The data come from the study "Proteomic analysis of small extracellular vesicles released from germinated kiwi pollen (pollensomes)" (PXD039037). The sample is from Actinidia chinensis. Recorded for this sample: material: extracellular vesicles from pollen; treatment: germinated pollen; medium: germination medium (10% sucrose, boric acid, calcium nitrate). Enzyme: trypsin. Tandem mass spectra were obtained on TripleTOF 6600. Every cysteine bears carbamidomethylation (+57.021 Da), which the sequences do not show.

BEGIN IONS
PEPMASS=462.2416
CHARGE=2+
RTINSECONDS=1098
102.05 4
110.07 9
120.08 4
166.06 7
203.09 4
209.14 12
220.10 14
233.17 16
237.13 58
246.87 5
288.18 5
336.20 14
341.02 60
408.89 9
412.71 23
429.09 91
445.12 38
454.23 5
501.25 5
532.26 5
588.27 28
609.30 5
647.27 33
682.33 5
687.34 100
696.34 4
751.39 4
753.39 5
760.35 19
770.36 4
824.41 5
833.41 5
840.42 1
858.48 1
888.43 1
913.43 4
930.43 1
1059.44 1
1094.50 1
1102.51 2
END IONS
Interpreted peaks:
* 501.25 = y3
* 588.27 = y4
* 687.34 = y5
* 824.41 = y6
* 412.71 = y6(2+)
* 237.13 = b2
* 336.20 = b3
* 209.14 = a2
* 110.07 = imm(H)
Top candidate: VHVSYYR 99%
PTMs: none | Elemental formula: C43H62N12O11 | Calculated monoisotopic mass: 922.4661 Da | Precursor error: +2.8 ppm | Bond coverage: 4 of 6 | Measured neutral mass: 922.469 Da | Order not fixed by the main ion series: Y5-R7